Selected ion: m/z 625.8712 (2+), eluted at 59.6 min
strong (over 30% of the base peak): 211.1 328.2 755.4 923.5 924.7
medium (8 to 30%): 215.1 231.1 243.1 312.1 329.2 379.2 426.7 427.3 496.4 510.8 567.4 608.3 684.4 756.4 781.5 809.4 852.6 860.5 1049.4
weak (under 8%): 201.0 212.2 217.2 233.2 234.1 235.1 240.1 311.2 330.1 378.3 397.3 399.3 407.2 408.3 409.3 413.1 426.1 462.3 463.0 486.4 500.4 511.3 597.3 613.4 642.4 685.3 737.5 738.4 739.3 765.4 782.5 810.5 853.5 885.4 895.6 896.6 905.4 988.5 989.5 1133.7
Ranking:
#1 KEEILAAPAPIV [99%]
Formula: C58H99N13O17
Backbone bonds with an ion: 8 of 11
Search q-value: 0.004
Source protein: Patellin-2 (PATL2, Q56ZI2)
Protein's organism: Arabidopsis thaliana
Neutral mass: 1249.728 Da
Order not shown by the fragments: K1-I4
Identified fragments: 231.1 is y2; 240.1 is b2-H2O; 328.2 is y3; 399.3 is y4; 426.7 is b8++; 496.4 is y5; 500.4 is b4; 510.8 is b10++; 567.4 is y6; 613.4 is b5; 684.4 is b6; 685.3 is b6 isotope; 737.5 is b7-H2O; 755.4 is b7; 756.4 is b7 isotope; 852.6 is b8; 853.5 is b8 isotope; 895.6 is a9; 923.5 is b9; 1133.7 is b11

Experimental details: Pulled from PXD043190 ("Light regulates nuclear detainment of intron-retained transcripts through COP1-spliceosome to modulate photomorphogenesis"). Taxonomy: Arabidopsis thaliana. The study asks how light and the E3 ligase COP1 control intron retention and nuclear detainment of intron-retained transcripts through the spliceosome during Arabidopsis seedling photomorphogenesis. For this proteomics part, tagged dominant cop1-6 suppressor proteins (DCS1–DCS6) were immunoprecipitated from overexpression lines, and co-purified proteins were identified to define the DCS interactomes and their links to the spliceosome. Proteolysis was carried out with trypsin. Data were collected with HCD fragmentation on Orbitrap Fusion. Expect fragment mass errors of up to 0.5 m/z.